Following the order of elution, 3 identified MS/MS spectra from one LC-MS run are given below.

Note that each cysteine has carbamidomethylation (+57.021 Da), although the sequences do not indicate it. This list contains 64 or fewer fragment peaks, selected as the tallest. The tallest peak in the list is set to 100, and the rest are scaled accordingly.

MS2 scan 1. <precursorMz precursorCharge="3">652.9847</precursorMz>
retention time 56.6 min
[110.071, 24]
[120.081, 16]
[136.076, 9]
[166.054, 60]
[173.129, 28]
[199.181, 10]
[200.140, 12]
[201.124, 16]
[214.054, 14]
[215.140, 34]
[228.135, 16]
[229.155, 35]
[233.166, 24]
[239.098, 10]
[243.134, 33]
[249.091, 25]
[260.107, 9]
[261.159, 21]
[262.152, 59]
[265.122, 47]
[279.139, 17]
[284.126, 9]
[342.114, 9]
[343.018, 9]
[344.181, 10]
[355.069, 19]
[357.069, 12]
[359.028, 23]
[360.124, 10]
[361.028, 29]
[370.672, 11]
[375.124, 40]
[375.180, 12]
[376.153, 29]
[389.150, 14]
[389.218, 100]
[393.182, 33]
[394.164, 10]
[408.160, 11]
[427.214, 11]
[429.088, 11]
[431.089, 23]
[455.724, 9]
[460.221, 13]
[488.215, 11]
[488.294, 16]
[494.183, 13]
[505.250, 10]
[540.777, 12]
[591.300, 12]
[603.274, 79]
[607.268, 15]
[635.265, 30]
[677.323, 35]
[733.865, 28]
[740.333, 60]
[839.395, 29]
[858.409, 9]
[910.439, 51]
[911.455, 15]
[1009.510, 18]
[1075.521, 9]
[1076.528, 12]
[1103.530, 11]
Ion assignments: 262.152 [y(2) +SR]; 603.274 [y(5) +PED]; 740.333 [y(6) +H]; 370.672 [y(6)²⁺]; 839.395 [y(7) +V]; 910.439 [y(8) +A]; 455.724 [y(8)²⁺]; 1009.510 [y(9) +V]; 540.777 [y(10)²⁺ +A]; 591.300 [y(11)²⁺ +T]; 677.323 [y(13)²⁺ +GD]; 733.865 [y(14)²⁺ +L]; 243.134 [b(2) +IE]; 344.181 [b(3) +T]; 488.215 [y(4)-H2O]; 215.140 [a(2)]; 110.071 [imm(H)]
Top hit: IETM(ox)LGDTAVAVHPEDSR (firm, 99%)
Intensity explained: 35% | From protein: Valine--tRNA ligase (vars1, F1Q740) | Position in protein: 541-558 | Observed mass: 1955.932 Da

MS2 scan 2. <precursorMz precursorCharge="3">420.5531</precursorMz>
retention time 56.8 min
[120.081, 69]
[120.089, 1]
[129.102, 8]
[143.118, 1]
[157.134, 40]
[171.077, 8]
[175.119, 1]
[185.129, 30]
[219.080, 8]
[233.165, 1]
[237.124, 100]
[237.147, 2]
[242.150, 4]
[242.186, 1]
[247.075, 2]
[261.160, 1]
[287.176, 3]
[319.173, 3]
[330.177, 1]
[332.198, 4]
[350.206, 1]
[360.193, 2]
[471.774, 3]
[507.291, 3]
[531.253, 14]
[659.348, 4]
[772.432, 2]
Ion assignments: 175.119 [y(1) +R]; 319.173 [y(3) +SG]; 531.253 [y(5) +PD]; 659.348 [y(6) +K]; 330.177 [y(6)²⁺]; 772.432 [y(7) +L]; 471.774 [y(9)²⁺ +GL]; 507.291 [y(10)²⁺ +A]; 247.075 [b(2) +DM]; 219.080 [a(2)]
Top hit: DMAGLLKPDSGR (good, 90%)
Intensity explained: 13% | From protein: Pyruvate carboxylase (pcxa, A0A0R4IFJ4) | Position in protein: 744-755 | Observed mass: 1258.637 Da

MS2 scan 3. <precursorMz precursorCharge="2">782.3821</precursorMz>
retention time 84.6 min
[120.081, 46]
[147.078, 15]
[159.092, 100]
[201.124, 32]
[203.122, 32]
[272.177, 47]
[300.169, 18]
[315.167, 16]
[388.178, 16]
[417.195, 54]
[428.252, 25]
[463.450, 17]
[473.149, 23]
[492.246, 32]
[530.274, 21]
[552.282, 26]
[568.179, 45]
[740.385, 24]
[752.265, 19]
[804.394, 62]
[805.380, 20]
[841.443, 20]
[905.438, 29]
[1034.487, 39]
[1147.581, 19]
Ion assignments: 492.246 [y(4)]; 804.394 [y(7) +PTN]; 905.438 [y(8) +T]; 1034.487 [y(9) +E]; 1147.581 [y(10) +I]; 417.195 [b(3) +MVW]; 530.274 [b(4) +I]; 428.252 [y(4)-CH4SO]; 841.443 [y(8)-CH4SO]; 203.122 [a(2)]; 272.177 [internal WI-CO]; 300.169 [internal WI]; 159.092 [imm(W)]
Top hit: MVWIETPTNPTM(ox)K (good, 90%)
Intensity explained: 63% | From protein: Cystathionine gamma-lyase (cth, F1QPF7) | Position in protein: 155-167 | Observed mass: 1562.750 Da

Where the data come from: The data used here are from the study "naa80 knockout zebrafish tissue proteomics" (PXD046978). Organism of origin: Danio rerio. Zebrafish carrying CRISPR knockout alleles of naa80, the actin N-terminal acetyltransferase, were used to test whether Naa80 acetylates actins in vivo. Skeletal muscle, heart and gut from wild-type, heterozygous and homozygous (two allele) adult fish were analysed by shotgun proteomics to read actin N-terminal acetylation status. Tissue lysis in NP-40 buffer, reduction/alkylation, protein aggregation capture on magnetic beads, trypsin/LysC digestion, C18 desalting; nanoLC 50 cm C18, 195 min gradient, Orbitrap Exploris 480 DDA Top15 HCD. The sample: material: gut; genotype: wild type. Protein digestion was performed with trypsin. Mass spectrometer: Orbitrap Exploris 480. Fragmentation method: HCD.